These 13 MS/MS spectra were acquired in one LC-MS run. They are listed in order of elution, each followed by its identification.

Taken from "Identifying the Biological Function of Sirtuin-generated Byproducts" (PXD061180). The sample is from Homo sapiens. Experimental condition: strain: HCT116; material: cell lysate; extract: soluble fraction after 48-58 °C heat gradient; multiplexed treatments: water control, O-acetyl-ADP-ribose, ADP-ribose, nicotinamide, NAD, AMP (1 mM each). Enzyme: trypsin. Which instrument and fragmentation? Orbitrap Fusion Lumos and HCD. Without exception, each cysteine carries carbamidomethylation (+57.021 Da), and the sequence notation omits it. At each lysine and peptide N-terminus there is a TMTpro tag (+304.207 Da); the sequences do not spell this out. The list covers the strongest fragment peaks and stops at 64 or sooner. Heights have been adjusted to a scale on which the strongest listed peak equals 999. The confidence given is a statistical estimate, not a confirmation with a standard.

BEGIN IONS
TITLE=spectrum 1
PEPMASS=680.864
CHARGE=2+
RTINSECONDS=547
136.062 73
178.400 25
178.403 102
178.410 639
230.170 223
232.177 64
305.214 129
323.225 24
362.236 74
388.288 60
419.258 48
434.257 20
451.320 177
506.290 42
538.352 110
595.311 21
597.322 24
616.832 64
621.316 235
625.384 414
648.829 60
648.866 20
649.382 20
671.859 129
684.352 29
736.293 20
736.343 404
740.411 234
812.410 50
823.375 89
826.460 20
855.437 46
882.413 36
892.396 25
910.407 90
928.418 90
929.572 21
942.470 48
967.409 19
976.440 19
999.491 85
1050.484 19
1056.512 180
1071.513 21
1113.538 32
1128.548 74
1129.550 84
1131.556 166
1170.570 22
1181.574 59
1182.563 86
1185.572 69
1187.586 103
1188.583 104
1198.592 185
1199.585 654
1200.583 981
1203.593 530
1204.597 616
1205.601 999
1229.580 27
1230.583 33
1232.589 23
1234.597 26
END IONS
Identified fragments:
  625.38 y3
  736.34 b5
  621.32 b4
  740.41 y4
  451.32 y1
  305.21 tag ion
  671.86 precursor-H2O++
  538.35 y2
  910.41 b7
  823.38 b6
  999.49 y7
  362.24 b1
  419.26 b2
  942.47 y6
  855.44 y5
  506.29 b3
  882.41 a7
  892.40 b7-H2O
ID: GGSDDSSK [99%]
Protein match: Poly [ADP-ribose] polymerase 1 (PARP1, P09874) | Residues the ladder does not order: none

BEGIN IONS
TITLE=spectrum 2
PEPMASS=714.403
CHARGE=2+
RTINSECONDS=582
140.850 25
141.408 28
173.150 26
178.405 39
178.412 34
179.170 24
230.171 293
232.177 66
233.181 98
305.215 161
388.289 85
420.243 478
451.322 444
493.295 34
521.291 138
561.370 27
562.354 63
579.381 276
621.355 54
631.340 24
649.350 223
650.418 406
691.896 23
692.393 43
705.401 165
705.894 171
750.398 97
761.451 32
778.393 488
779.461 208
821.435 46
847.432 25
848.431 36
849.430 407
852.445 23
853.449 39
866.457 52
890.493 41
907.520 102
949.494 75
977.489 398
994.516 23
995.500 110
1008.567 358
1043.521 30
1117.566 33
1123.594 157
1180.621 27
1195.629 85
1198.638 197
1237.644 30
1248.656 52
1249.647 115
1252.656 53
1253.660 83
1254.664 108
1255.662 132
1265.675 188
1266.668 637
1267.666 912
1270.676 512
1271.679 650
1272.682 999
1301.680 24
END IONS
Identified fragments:
  778.39 b4
  420.24 b1
  451.32 y1
  849.43 b5
  650.42 y3
  977.49 b6
  1008.57 y6
  579.38 y2
  649.35 b3
  779.46 y4
  705.89 precursor-NH3++
  705.40 precursor-H2O++
  305.22 tag ion
  521.29 b2
  907.52 y5
  750.40 a4
  949.49 a6
  562.35 y2-NH3
  621.36 a3
  821.44 a5
  890.49 y5-NH3
  493.30 a2
  761.45 y4-H2O
  561.37 y2-H2O
  631.34 b3-H2O
ID: DTQEAQK [99%]
Protein match: Ras GTPase-activating-like protein IQGAP1 (IQGAP1, P46940) | Residues the ladder does not order: none

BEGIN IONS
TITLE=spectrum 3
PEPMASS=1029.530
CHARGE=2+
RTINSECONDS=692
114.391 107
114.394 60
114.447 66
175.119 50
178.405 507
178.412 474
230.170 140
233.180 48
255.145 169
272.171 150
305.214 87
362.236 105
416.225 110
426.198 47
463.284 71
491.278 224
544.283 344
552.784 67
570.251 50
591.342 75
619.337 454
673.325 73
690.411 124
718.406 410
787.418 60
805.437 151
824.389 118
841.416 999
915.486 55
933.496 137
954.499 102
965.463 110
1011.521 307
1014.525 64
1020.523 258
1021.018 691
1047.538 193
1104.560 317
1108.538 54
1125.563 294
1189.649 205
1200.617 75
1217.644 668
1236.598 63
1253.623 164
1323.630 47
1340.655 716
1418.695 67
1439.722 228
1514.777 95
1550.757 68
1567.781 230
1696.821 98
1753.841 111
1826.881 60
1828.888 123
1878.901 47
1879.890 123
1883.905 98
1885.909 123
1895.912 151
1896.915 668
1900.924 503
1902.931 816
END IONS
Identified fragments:
  841.42 y8
  1340.66 y13
  1021.02 precursor-NH3++
  1217.64 b9
  619.34 b3
  718.41 b4
  544.28 y5
  1104.56 b8
  1011.52 y10
  1125.56 y11
  1020.52 precursor-H2O++
  1567.78 y15
  1439.72 y14
  491.28 b2
  1189.65 a9
  1047.54 b7
  255.15 y2-NH3
  1253.62 y12
  805.44 b5
  272.17 y2
  933.50 b6
  690.41 a4
  824.39 y8-NH3
  416.23 y4
  362.24 b1
  954.50 y9
  1696.82 y16
  1514.78 b12
  305.21 tag ion
  1200.62 b9-NH3
  591.34 a3
  673.33 y6
  463.28 a2
  1550.76 y15-NH3
  1236.60 y12-NH3
  915.49 b6-H2O
  1108.54 y11-NH3
  570.25 internal PAEQGS
  175.12 y1
  1323.63 y13-NH3
  426.20 internal PAEQ
ID: GEQVSQNGLPAEQGSPR [99%]
Protein match: Spectrin beta chain, non-erythrocytic 1 (SPTBN1, Q01082) | Residues the ladder does not order: P10-A11, G14-S15

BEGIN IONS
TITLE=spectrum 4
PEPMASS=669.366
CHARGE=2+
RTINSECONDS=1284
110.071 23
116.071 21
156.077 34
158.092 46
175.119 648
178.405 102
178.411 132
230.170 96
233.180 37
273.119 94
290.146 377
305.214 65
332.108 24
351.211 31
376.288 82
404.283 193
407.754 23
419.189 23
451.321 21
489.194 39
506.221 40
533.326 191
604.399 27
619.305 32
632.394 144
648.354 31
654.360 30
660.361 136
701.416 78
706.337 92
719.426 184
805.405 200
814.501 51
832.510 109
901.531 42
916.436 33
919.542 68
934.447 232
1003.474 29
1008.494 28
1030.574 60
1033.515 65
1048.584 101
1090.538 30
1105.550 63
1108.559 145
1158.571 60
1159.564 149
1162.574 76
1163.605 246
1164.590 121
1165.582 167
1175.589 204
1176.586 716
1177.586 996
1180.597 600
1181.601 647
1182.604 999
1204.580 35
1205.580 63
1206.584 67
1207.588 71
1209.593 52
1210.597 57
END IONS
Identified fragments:
  175.12 y1
  290.15 y2
  1163.61 b8
  934.45 y8
  805.41 y7
  404.28 b1
  533.33 b2
  719.43 b4
  632.39 b3
  660.36 precursor-H2O++
  832.51 b5
  1048.58 b7
  273.12 y2-NH3
  706.34 y6
  376.29 a1
  701.42 b4-H2O
  919.54 b6
  305.21 tag ion
  1030.57 b7-H2O
  814.50 b5-H2O
  158.09 y1-NH3
  901.53 b6-H2O
  506.22 y4
  489.19 y4-NH3
  916.44 y8-H2O
  619.31 y5
  604.40 a3
  332.11 internal SED
  419.19 y3
ID: VEVSLSEDR [99%]
Protein match: Extracellular matrix organizing protein FRAS1 (FRAS1, Q86XX4) | Residues the ladder does not order: none

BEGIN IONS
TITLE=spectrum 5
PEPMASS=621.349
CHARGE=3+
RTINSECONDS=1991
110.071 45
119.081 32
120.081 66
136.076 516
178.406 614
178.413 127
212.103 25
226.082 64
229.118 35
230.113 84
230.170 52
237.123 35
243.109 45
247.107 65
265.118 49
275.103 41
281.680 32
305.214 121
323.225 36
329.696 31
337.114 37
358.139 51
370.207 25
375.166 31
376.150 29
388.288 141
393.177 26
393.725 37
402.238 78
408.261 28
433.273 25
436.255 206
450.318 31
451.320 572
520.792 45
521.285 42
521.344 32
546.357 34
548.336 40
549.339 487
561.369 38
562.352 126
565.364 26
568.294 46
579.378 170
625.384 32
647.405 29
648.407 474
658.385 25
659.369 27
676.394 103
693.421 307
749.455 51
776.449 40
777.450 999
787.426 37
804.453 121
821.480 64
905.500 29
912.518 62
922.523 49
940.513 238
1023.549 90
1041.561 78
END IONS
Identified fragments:
  777.45 b4
  451.32 y1
  136.08 imm Y
  549.34 b2
  648.41 b3
  693.42 y3
  940.51 b5
  436.26 b1
  579.38 y2
  562.35 y2-NH3
  804.45 y4-NH3
  305.21 tag ion
  676.39 y3-NH3
  1023.55 b6-H2O
  230.11 internal TQ
  1041.56 b6
  247.11 internal YT-H2O
  821.48 y4
  912.52 a5
  749.46 a4
  922.52 y5
  265.12 internal YT
  243.11 internal QN
  561.37 y2-H2O
  237.12 internal YT-CO
  229.12 internal VE
  521.34 a2
  281.68 y2-NH3++
  375.17 internal YTQ-H2O
  905.50 y5-NH3
  408.26 a1
  393.18 internal YTQ
  212.10 internal TQ-H2O
ID: MLVEYTQNQK [99%]
Protein match: Regulation of nuclear pre-mRNA domain-containing protein 1B (RPRD1B, Q9NQG5) | Residues the ladder does not order: none

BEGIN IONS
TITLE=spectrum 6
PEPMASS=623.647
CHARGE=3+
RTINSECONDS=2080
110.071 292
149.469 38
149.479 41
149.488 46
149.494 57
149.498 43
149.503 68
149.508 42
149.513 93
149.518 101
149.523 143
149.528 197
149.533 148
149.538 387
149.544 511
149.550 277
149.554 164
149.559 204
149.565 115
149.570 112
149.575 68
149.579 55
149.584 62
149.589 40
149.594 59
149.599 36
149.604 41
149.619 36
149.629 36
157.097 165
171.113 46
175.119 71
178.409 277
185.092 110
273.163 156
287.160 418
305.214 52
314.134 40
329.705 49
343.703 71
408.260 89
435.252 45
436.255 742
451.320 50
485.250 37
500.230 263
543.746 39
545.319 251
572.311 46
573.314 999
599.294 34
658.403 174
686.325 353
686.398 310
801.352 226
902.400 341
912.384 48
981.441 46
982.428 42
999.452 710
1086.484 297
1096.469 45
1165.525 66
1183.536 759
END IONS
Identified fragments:
  573.31 b2
  1183.54 y10
  436.26 b1
  999.45 y8
  287.16 b2++
  686.33 y5
  902.40 y7
  686.40 b3
  1086.48 y9
  110.07 imm H
  500.23 y8++
  545.32 a2
  801.35 y6
  658.40 a3
  157.10 internal PS-CO
  185.09 internal PS
  408.26 a1
  175.12 y1
  343.70 b3++
  1165.53 y10-H2O
  305.21 tag ion
  981.44 y8-H2O
  982.43 y8-NH3
  314.13 internal PTD
  543.75 y9++
  485.25 y3
  599.29 y4
ID: MHLPSPTDSNFYR [99%]
Protein match: Epidermal growth factor receptor (EGFR, P00533) | Residues the ladder does not order: F11-Y12

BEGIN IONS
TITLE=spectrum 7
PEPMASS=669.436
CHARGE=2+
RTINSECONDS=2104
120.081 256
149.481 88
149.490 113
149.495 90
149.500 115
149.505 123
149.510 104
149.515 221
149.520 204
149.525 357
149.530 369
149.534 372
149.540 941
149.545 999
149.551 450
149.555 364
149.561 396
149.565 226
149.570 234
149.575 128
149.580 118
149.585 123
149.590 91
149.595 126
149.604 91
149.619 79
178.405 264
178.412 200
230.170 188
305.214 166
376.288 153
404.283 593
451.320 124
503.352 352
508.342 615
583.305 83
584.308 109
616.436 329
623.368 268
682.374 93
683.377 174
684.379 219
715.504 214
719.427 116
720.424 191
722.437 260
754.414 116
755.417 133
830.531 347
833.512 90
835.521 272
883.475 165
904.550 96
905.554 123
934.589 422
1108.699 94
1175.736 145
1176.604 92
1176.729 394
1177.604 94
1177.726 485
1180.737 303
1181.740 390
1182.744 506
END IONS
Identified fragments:
  508.34 y2
  404.28 b1
  934.59 y6
  503.35 b2
  830.53 b5
  616.44 b3
  835.52 y5
  623.37 y3
  722.44 y4
  715.50 b4
  305.21 tag ion
  376.29 a1
  451.32 y1
ID: VVLVDGK [99%]
Protein match: Ankyrin repeat and SAM domain-containing protein 1A (ANKS1A, Q92625) | Residues the ladder does not order: none

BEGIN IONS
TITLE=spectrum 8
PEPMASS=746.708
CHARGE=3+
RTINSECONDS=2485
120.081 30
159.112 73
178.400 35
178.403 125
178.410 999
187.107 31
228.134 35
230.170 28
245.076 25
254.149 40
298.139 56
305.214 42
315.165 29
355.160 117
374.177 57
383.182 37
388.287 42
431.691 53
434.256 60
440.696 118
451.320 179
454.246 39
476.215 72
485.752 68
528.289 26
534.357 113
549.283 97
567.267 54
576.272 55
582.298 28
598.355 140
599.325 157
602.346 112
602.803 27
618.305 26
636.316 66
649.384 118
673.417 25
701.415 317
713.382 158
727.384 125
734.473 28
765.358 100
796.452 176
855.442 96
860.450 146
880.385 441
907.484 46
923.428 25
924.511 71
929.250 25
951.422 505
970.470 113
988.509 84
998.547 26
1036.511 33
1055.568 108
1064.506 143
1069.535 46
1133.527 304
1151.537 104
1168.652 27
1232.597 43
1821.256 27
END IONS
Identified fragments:
  951.42 b6
  880.39 b5
  1133.53 b8-H2O
  451.32 y1
  796.45 y4-CH4SO
  713.38 y3
  860.45 y4
  1064.51 b7
  598.36 y2
  649.38 y3-CH4SO
  534.36 y2-CH4SO
  1151.54 b8
  765.36 b4
  549.28 b2
  988.51 y5
  924.51 y5-CH4SO
  485.75 y5-H2O++
  636.32 b3
  434.26 b1
  1232.60 b9-H2O
  305.21 tag ion
  1036.51 a7
  120.08 imm F
  315.17 internal SVQ
  618.31 b3-H2O
  923.43 a6
ID: EDSEDALSVQFDM(+15.99)K [99%]
Protein match: Synergin gamma (SYNRG, Q9UMZ2) | Residues the ladder does not order: none

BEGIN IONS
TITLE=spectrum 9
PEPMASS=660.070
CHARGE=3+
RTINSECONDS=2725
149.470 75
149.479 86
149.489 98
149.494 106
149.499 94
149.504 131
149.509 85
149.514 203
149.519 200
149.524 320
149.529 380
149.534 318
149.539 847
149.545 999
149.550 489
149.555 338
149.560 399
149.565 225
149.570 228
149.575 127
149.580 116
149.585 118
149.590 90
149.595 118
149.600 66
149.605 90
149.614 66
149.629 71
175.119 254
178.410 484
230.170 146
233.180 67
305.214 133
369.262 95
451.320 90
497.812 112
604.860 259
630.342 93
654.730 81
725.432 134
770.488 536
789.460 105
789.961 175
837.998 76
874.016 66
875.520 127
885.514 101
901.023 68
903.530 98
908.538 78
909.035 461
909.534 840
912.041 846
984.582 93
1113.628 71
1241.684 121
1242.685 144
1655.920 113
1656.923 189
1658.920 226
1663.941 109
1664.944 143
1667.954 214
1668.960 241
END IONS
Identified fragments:
  770.49 y6
  604.86 b5++
  175.12 y1
  789.96 b8++ isotope
  1242.69 y10 isotope
  725.43 b7++
  305.21 tag ion
  1241.68 y10
  497.81 b3++
  789.46 b8++
  885.51 y7
  369.26 b1++
  984.58 y8
  1113.63 y9
ID: KQEVDLQQLIR [90%]
Protein match: Gasdermin-E (GSDME, O60443) | Residues the ladder does not order: L6-Q7

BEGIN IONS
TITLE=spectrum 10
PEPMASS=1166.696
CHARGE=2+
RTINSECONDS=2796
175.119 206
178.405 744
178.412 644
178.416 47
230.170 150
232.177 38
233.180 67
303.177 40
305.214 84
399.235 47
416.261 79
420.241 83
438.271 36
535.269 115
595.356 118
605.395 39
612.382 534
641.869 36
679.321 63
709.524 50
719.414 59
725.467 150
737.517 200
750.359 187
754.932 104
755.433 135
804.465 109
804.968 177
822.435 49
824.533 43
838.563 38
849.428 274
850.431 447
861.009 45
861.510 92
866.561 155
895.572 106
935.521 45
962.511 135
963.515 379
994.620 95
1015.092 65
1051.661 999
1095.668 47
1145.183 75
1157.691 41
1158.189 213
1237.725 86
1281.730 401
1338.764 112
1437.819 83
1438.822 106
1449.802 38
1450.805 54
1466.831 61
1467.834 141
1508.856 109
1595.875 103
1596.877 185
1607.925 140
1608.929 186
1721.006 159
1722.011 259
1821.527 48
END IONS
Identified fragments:
  1051.66 y10
  612.38 y5
  1281.73 b6
  1722.01 b11 isotope
  1158.19 precursor-NH3++
  175.12 y1
  737.52 b1
  1608.93 b10 isotope
  1596.88 y15 isotope
  804.97 b10++ isotope
  1721.01 b11
  866.56 b2
  725.47 y6
  1607.93 b10
  755.43 b9++ isotope
  595.36 y5-NH3
  1508.86 b9
  804.47 b10++
  895.57 y8
  1438.82 b8 isotope
  754.93 b9++
  1595.88 y15
  994.62 b3
  861.51 b11++ isotope
  1237.73 y12
  305.21 tag ion
  1437.82 b8
  416.26 y3
  1466.83 y14
  719.41 b8++
  1450.81 y14-NH3 isotope
  709.52 a1
  399.24 y3-NH3
  1095.67 b4
  861.01 b11++
  824.53 y7
  1157.69 precursor-H2O++
  303.18 y2
  1449.80 y14-NH3
  838.56 a2
  438.27 internal PVLQ
ID: KEQTADGVAVIPVLQR [99%]
Protein match: ADP-sugar pyrophosphatase (NUDT5, Q9UKK9) | Residues the ladder does not order: A5-D6, G7-V8, P12-V13

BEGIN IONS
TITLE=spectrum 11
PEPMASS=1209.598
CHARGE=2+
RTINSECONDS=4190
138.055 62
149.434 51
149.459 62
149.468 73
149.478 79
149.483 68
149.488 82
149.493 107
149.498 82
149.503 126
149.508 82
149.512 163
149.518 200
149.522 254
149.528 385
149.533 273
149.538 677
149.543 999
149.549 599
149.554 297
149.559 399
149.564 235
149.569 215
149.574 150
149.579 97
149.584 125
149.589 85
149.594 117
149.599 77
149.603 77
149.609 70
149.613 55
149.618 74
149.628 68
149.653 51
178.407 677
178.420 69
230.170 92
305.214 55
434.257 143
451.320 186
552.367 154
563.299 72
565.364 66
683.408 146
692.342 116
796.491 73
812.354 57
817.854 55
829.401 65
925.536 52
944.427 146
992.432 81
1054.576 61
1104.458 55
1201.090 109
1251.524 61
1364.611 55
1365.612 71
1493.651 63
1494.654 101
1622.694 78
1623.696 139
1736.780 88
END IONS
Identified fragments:
  451.32 y1
  552.37 y2
  683.41 y3
  944.43 b5
  434.26 b1
  1623.70 b10 isotope
  692.34 b3
  1201.09 precursor-NH3++
  1494.65 b9 isotope
  1622.69 b10
  796.49 y4
  563.30 b2
  1365.61 b8 isotope
  829.40 b4
  1493.65 b9
  1251.52 b7
  1054.58 y6
  1364.61 b8
  1104.46 b6
  305.21 tag ion
  925.54 y5
ID: EEEHDCFLEEIMTK [99%]
Protein match: Inosine-5'-monophosphate dehydrogenase 2 (IMPDH2, P12268) | Residues the ladder does not order: none

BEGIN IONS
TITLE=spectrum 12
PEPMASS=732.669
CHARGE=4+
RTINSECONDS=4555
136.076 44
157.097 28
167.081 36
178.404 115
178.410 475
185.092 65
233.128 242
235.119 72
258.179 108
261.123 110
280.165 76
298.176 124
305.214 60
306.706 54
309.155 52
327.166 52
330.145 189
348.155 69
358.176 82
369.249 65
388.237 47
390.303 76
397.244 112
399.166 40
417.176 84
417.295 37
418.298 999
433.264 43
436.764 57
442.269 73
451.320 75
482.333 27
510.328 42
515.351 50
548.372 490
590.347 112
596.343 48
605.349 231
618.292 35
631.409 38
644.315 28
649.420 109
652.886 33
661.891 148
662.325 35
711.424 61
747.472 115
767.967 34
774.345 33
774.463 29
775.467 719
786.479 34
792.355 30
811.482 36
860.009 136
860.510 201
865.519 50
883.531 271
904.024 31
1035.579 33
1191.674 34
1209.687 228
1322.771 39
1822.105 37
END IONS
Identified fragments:
  418.30 b1
  775.47 b4
  548.37 y2
  883.53 y5
  233.13 internal PY-CO
  605.35 y8++
  1209.69 y8
  860.51 y13++ isotope
  330.15 internal PYS-H2O
  661.89 y9++
  860.01 y13++
  298.18 internal PSL
  747.47 a4
  397.24 internal PSLV
  261.12 internal PY
  649.42 y3
  358.18 internal PPY
  390.30 a1
  280.17 internal PSL-H2O
  451.32 y1
  442.27 y5++
  235.12 internal PH
  348.16 internal PYS
  185.09 internal SP
  711.42 y10++
  305.21 tag ion
  309.16 internal PTQ-H2O
  327.17 internal PTQ
  865.52 y5-H2O
  515.35 b2
  596.34 y8-H2O++
  136.08 imm Y
  433.26 y5-H2O++
  510.33 internal PSLVL
  1322.77 y9
  631.41 y3-H2O
  167.08 internal SP-H2O
  811.48 y12++
  662.33 internal PTQPHT
  618.29 internal PPYPY
  1191.67 y8-H2O
  786.48 y4
  767.97 y11++
  652.89 y9-H2O++
  1035.58 b6
  157.10 internal SP-CO
ID: LPPYPYSSPSLVLPTQPHTPK [99%]
Protein match: CREB-regulated transcription coactivator 2 (CRTC2, Q53ET0) | Residues the ladder does not order: P3-Y4, P5-Y6, P14-Q16

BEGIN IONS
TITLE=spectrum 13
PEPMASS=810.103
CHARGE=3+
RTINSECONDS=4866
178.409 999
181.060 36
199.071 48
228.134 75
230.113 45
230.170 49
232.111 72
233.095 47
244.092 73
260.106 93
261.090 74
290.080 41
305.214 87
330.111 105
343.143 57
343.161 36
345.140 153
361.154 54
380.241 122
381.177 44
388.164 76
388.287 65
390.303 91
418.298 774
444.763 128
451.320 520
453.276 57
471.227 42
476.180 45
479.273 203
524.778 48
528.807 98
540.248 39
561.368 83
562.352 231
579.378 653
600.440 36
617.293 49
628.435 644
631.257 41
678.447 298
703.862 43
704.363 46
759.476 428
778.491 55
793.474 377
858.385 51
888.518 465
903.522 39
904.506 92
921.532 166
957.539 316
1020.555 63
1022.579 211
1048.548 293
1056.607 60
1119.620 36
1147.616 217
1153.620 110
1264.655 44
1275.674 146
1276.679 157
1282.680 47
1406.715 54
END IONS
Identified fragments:
  418.30 b1
  579.38 y2
  628.44 b3
  451.32 y1
  888.52 b5
  759.48 b4
  793.47 y4
  678.45 y3
  1048.55 b6
  562.35 y2-NH3
  1147.62 b7
  1022.58 y6
  921.53 y5
  1276.68 b8 isotope
  345.14 internal TQD
  1275.67 b8
  1153.62 y7
  260.11 internal CV
  904.51 y5-NH3
  390.30 a1
  305.21 tag ion
  561.37 y2-H2O
  388.16 internal CVQ
  228.13 internal VQ
  261.09 internal ME
  244.09 internal QD
  232.11 internal CV-CO
  1020.56 a6
  343.14 internal QMT-H2O
  361.15 internal QMT
  1406.72 b9
  233.10 internal MT
  230.11 internal TQ
  476.18 internal MTQD
  1264.66 y8-NH3
  471.23 internal PLME
  631.26 internal PLMEC
  290.08 internal EC
  903.52 y5-H2O
  343.16 internal QDV
  600.44 a3
  1119.62 a7
ID: LPLMECVQMTQDVQK [99%]
Protein match: ATP-dependent 6-phosphofructokinase, platelet type (PFKP, Q01813) | Residues the ladder does not order: P2-L3